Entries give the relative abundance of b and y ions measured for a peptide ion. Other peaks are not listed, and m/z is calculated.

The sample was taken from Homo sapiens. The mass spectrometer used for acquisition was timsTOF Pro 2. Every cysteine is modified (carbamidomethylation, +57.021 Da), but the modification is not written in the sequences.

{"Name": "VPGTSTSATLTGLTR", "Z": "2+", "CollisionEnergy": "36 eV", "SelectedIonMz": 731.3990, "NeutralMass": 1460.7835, "peaks": [[254.150,22,"b3"],[276.167,9,"y2"],[355.198,61,"b4"],[389.251,10,"y3"],[446.272,61,"y4"],[543.277,37,"b6"],[547.320,40,"y5"],[660.404,83,"y6"],[761.452,100,"y7"],[802.394,20,"b9"],[832.489,26,"y8"],[919.521,18,"y9"],[1020.568,39,"y10"],[1073.547,38,"b12"],[1107.600,36,"y11"],[1208.648,62,"y12"],[1265.670,35,"y13"],[1287.679,50,"b14"],[1362.722,10,"y14"]]}

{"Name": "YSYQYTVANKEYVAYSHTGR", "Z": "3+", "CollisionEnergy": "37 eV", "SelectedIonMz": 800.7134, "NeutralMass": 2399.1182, "peaks": [[251.103,41,"b2"],[333.188,42,"y3"],[414.166,23,"b3"],[445.728,26,"y8++"],[470.247,38,"y4"],[527.259,52,"y9++"],[542.225,100,"b4"],[557.279,88,"y5"],[655.828,9,"y11++"],[674.314,33,"b11++"],[705.288,9,"b5"],[712.849,44,"y12++"],[720.342,19,"y6"],[748.368,23,"y13++"],[791.379,45,"y7"],[797.902,24,"y14++"],[806.336,77,"b6"],[848.426,34,"y15++"],[890.448,42,"y8"],[922.430,47,"b15++"],[929.958,33,"y16++"],[976.441,27,"b8"],[993.987,75,"y17++"],[1053.511,19,"y9"],[1075.519,10,"y18++"],[1119.035,21,"y19++"],[1182.554,8,"y10"],[1310.649,19,"y11"],[1347.622,8,"b11"],[1495.729,40,"y13"],[1510.685,8,"b12"]]}

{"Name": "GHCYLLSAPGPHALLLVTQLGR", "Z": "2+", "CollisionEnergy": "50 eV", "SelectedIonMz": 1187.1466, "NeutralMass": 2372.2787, "peaks": [[355.118,52,"b3"],[631.266,85,"b5"],[786.483,19,"y7"],[831.382,83,"b7"],[902.419,88,"b8"],[999.472,19,"b9"],[1290.605,75,"b12"],[1317.800,21,"y12"],[1471.874,100,"y14"]]}

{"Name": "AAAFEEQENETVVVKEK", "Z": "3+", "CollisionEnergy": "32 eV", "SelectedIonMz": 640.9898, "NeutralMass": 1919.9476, "peaks": [[276.155,22,"y2"],[361.187,43,"b4"],[401.755,7,"y7++"],[404.250,65,"y3"],[503.319,16,"y4"],[587.819,40,"y10++"],[602.387,47,"y5"],[651.849,7,"y11++"],[701.456,62,"y6"],[716.370,36,"y12++"],[780.891,7,"y13++"],[802.503,35,"y7"],[854.425,41,"y14++"],[889.944,37,"y15++"],[925.463,7,"y16++"],[931.546,23,"y8"],[1045.589,100,"y9"],[1119.459,31,"b10"],[1174.631,7,"y10"],[1302.690,15,"y11"]]}

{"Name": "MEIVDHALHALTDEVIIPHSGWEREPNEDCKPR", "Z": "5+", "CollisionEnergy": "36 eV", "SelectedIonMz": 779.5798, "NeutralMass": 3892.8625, "peaks": [[261.090,100,"b2"],[272.172,19,"y2"],[374.174,44,"b3"],[473.243,31,"b4"],[508.235,78,"y8++"],[523.758,59,"b9++"],[559.277,29,"b10++"],[560.297,59,"y4"],[615.819,54,"b11++"],[723.856,44,"b13++"],[725.329,11,"b6"],[788.377,78,"b14++"],[836.878,40,"y13++"],[837.911,11,"b15++"],[880.394,25,"y14++"],[909.450,43,"b8"],[948.924,35,"y15++"],[997.450,83,"y16++"],[1053.992,66,"y17++"],[1110.534,39,"y18++"],[1111.567,12,"b20++"],[1224.590,25,"y20++"],[1282.103,22,"y21++"],[1332.627,12,"y22++"]]}

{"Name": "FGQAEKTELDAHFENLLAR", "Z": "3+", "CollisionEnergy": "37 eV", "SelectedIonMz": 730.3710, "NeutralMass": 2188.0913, "peaks": [[404.193,68,"b4"],[472.324,16,"y4"],[500.272,61,"y8++"],[533.235,54,"b5"],[535.791,25,"y9++"],[560.269,13,"b10++"],[586.367,100,"y5"],[593.304,29,"y10++"],[595.788,57,"b11++"],[649.846,11,"y11++"],[661.330,46,"b6"],[664.318,46,"b12++"],[715.410,24,"y6"],[764.891,67,"y13++"],[802.373,68,"b14++"],[828.939,32,"y14++"],[862.478,11,"y7"],[893.460,26,"y15++"],[915.936,12,"b16++"],[928.979,12,"y16++"],[993.008,11,"y17++"],[999.537,45,"y8"],[1021.519,35,"y18++"],[1070.574,24,"y9"],[1185.601,42,"y10"],[1190.569,30,"b11"],[1427.728,40,"y12"]]}

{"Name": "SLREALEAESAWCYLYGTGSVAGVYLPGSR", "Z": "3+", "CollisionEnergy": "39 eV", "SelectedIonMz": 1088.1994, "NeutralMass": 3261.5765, "peaks": [[416.225,87,"y4"],[581.814,100,"y12++"],[632.338,54,"y13++"],[692.373,75,"y6"],[848.462,60,"y8"],[919.500,97,"y9"],[971.954,85,"b16++"],[1050.988,57,"b18++"],[1086.543,15,"b10"],[1105.600,16,"y11"],[1157.580,16,"b11"],[1162.621,15,"y12"],[1263.669,16,"y13"],[1320.691,16,"y14"],[1424.187,72,"b26++"],[1596.838,21,"y16"]]}

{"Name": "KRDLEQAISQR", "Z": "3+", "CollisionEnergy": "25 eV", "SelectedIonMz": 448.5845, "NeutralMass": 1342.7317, "peaks": [[303.178,4,"y2"],[321.682,17,"b5++"],[390.210,100,"y3"],[400.230,29,"b3"],[421.230,16,"b7++"],[503.294,47,"y4"],[513.314,14,"b4"],[574.331,27,"y5"],[642.357,25,"b5"],[702.389,4,"y6"],[770.416,36,"b6"],[841.453,10,"b7"]]}

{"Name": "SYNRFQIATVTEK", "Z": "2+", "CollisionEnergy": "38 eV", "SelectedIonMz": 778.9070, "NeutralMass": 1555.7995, "peaks": [[251.103,78,"b2"],[377.203,56,"y3"],[476.271,27,"y4"],[521.247,59,"b4"],[577.319,76,"y5"],[648.356,32,"y6"],[668.315,12,"b5"],[761.440,23,"y7"],[796.374,12,"b6"],[909.458,51,"b7"],[980.495,57,"b8"],[1081.542,100,"b9"],[1180.611,38,"b10"],[1281.659,11,"b11"],[1410.701,11,"b12"]]}

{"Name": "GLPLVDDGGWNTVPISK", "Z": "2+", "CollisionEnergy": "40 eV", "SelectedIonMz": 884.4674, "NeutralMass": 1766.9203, "peaks": [[234.145,7,"y2"],[268.166,30,"b3"],[347.229,3,"y3"],[381.250,17,"b4"],[444.282,100,"y4"],[480.318,8,"b5"],[543.350,17,"y5"],[644.398,9,"y6"],[710.372,8,"b7"],[758.441,14,"y7"],[767.393,3,"b8"],[824.415,12,"b9"],[944.520,3,"y8"],[1001.541,17,"y9"],[1010.494,8,"b10"],[1058.563,9,"y10"],[1173.590,24,"y11"],[1225.585,9,"b12"],[1288.617,18,"y12"],[1324.653,14,"b13"],[1387.685,3,"y13"],[1500.769,3,"y14"],[1534.790,3,"b15"],[1597.822,10,"y15"]]}

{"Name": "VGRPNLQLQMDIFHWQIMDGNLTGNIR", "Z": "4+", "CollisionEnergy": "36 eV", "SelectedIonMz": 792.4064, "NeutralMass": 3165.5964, "peaks": [[319.193,10,"b6++"],[383.222,32,"b7++"],[439.764,17,"b8++"],[459.267,45,"y4"],[503.793,41,"b9++"],[524.294,31,"b5"],[560.315,100,"y5"],[569.313,10,"b10++"],[626.827,4,"b11++"],[637.378,20,"b6"],[673.399,12,"y6"],[683.369,25,"b12++"],[756.903,26,"b13++"],[759.380,10,"y13++"],[765.437,24,"b7"],[787.442,25,"y7"],[825.433,20,"b14++"],[827.910,11,"y14++"],[844.464,20,"y8"],[878.521,5,"b8"],[918.472,29,"b15++"],[959.490,36,"y9"],[982.502,4,"b16++"],[1006.579,17,"b9"],[1039.044,25,"b17++"],[1081.020,20,"y18++"],[1090.531,24,"y10"],[1137.620,9,"b10"],[1145.049,13,"y19++"],[1162.077,15,"b19++"],[1201.591,12,"y20++"],[1203.615,6,"y11"],[1247.609,26,"b21++"],[1252.647,21,"b11"],[1331.674,21,"y12"]]}

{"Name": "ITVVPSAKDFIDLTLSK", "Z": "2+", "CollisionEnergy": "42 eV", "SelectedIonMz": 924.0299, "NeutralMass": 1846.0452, "peaks": [[314.207,100,"b3"],[413.276,57,"b4"],[561.361,37,"y5"],[911.520,46,"b9"],[1250.699,30,"y11"],[1286.699,66,"b12"],[1399.783,29,"b13"],[1434.784,17,"y13"],[1500.831,49,"b14"]]}